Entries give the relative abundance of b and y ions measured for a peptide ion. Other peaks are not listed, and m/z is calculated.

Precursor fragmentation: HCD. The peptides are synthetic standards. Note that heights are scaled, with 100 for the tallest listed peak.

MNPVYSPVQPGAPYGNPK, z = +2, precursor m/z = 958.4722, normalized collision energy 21
244.166 9 y2
246.091 13 b2
343.143 9 b3
358.208 1 y3
415.230 4 y4
442.212 33 b4
514.762 1 y10++
605.275 31 b5
612.822 5 y12++
656.338 5 y13++
675.346 20 y6
692.307 37 b6
737.870 3 y14++
746.383 2 y7
789.360 1 b7
803.405 2 y8
835.930 100 y16++
888.428 7 b8
892.952 4 y17++
900.457 72 y9
1016.487 24 b9
1028.516 11 y10
1113.540 1 b10
1127.584 3 y11
1170.561 1 b11
1224.637 69 y12
1241.598 9 b12
1311.669 52 y13
1474.733 30 y14
1501.714 1 b14
1573.801 2 y15
1670.854 2 y16
1672.779 3 b16

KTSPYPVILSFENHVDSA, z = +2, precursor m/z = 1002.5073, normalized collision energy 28
177.087 3 y2
230.150 8 b2
317.182 19 b3
414.235 2 b4
528.241 19 y5
577.298 32 b5
642.284 15 y6
674.351 2 b6
714.362 13 y13++
738.890 2 b13++
771.327 8 y7
773.419 18 b7
795.894 5 y14++
807.420 100 b14++
844.420 12 y15++
856.954 73 b15++
886.503 25 b8
887.936 12 y16++
914.467 89 b16++
918.395 12 y8
938.460 4 y17++
957.983 33 b17++
999.587 21 b9
1005.427 29 y9
1086.619 6 b10
1118.511 25 y10
1231.595 15 y11
1233.688 5 b11
1330.664 3 y12
1362.730 8 b12
1427.717 19 y13
1476.773 7 b13

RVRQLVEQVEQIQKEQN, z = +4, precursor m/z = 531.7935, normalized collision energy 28
133.061 18 y1
261.119 3 y2
323.661 3 y5++
327.214 1 b5++
337.202 5 b8+++
370.224 2 b9+++
376.748 4 b6++
380.203 6 y6++
390.162 1 y3
413.239 6 b10+++
441.269 15 b7++
444.233 2 y7++
455.925 2 b11+++
493.619 2 b12+++
505.299 100 b8++
508.754 1 y8++
518.257 17 y4
554.833 91 b9++
619.354 88 b10++
622.018 9 b15+++
646.315 36 y5
664.704 12 b16+++
683.383 91 b11++
739.926 12 b12++
759.400 16 y6
803.955 9 b13++
868.002 1 b14++
887.458 6 y7
1016.501 1 y8

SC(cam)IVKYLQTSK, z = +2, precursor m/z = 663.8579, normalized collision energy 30
147.113 22 y1
234.145 24 y2
248.070 100 b2
335.193 20 y3
361.154 78 b3
434.250 8 y7++
460.222 19 b4
463.251 12 y4
483.785 3 y8++
540.327 18 y9++
576.335 18 y5
620.342 19 y10++
739.398 57 y6
751.381 15 b6
864.465 13 b7
867.493 71 y7
966.562 63 y8
992.523 11 b8
1079.646 31 y9
1180.603 3 b10

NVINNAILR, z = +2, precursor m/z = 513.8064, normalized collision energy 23
175.119 6 y1
214.119 100 b2
288.203 8 y2
293.687 1 y5++
327.203 23 b3
350.709 1 y6++
401.287 5 y3
407.251 13 y7++
441.246 2 b4
456.785 5 y8++
472.324 5 y4
555.289 1 b5
586.367 7 y5
626.326 1 b6
700.410 34 y6
739.410 1 b7
813.494 71 y7
852.494 1 b8
912.562 1 y8